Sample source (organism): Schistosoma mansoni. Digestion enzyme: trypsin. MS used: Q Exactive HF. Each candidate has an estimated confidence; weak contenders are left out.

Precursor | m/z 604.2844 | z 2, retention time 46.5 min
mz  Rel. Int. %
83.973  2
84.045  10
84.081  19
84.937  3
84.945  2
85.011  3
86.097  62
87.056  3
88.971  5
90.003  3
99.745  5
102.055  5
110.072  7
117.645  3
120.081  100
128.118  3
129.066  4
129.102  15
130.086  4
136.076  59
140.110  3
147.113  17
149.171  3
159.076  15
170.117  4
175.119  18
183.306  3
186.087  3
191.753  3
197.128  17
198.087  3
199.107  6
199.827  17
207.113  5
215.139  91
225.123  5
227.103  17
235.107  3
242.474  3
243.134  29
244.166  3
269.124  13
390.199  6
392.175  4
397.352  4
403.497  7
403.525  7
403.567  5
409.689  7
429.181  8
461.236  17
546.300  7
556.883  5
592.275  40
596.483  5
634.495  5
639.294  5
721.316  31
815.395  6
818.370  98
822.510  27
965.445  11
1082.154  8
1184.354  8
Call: EIFPEMANEK - confident, 99%
Monoisotopic mass: 1206.5591 Da
Precursor mass error: -4.0 ppm
Intensity explained: 66%
Backbone bonds with an ion: 7 of 9
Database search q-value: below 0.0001
Taxon: Schistosoma mansoni
Order not shown by the fragments: E1-I2, N8-E9
Fragment assignments:
120.081: immonium F
818.370: b7+
215.139: a2+
86.097: immonium L/I
592.275: y5+
721.316: y6+
243.134: b2+
84.081: immonium K-NH3
461.236: y4+
227.103: internal PE
147.113: y1+
129.102: y1-H2O+
965.445: y8+
84.045: immonium E-H2O
429.181: internal PEMA
409.689: y7++
390.199: b3+
199.107: internal PE-CO
225.123: b2-H2O+
102.055: a1+
130.086: y1-NH3+
87.056: immonium N
186.087: internal AN